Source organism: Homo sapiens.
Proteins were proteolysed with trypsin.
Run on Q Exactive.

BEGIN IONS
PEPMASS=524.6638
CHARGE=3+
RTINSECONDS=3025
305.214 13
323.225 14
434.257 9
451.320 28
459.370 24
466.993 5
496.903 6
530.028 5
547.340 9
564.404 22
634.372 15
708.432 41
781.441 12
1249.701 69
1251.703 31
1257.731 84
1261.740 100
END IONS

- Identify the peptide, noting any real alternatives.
  (tmtpro)-ELSFARIK(tmtpro) (very high)

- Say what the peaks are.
  cleaved tag at 305.214 | b1+ at 434.257 | y1+ at 451.320 | b2+ at 547.340 | y2+ at 564.404 | b3+ at 634.372 | b4+ at 781.441

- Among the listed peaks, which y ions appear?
  y1 and y2.